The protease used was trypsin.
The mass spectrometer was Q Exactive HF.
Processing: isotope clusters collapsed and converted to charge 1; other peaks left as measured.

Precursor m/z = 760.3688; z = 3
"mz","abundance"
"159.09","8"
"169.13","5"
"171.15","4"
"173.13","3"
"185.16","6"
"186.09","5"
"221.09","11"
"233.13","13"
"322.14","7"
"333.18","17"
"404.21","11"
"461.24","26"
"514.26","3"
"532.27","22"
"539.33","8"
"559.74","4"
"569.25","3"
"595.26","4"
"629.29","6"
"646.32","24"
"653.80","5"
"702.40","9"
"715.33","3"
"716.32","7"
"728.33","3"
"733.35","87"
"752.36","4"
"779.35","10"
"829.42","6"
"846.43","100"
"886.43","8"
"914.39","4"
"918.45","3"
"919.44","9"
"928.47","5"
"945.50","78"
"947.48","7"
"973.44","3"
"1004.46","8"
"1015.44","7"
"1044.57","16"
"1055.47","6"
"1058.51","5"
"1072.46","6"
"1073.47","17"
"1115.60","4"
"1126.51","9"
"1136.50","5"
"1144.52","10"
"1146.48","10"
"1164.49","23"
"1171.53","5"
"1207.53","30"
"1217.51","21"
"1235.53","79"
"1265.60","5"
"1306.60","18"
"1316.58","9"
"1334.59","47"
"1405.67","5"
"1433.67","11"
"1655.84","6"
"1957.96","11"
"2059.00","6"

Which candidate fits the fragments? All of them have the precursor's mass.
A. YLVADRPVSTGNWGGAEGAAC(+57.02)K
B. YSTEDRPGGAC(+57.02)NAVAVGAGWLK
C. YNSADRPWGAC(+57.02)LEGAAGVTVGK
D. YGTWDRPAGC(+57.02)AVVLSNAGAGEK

D, YGTWDRPAGC(+57.02)AVVLSNAGAGEK.

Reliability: very high, 99%
Labelled peaks: 159.09 [W immonium]; 186.09 [internal NA]; 221.09 [b2]; 322.14 [b3]; 333.18 [y3]; 404.21 [y4]; 461.24 [y5]; 514.26 [y6-H2O]; 532.27 [y6]; 629.29 [y7-NH3]; 646.32 [y7]; 715.33 [y8-H2O]; 716.32 [y8-NH3]; 733.35 [y8]; 779.35 [b6]; 846.43 [y9]; 928.47 [y10-NH3]; 945.50 [y10]; 1004.46 [b9]; 1044.57 [y11]; 1058.51 [y21++]; 1146.48 [b10-H2O]; 1164.49 [b10]; 1207.53 [a11]; 1217.51 [b11-H2O]; 1235.53 [b11]; 1306.60 [a12]; 1316.58 [b12-H2O]; 1334.59 [b12]; 1405.67 [a13]; 1433.67 [b13]; 1957.96 [y19]; 2059.00 [y20]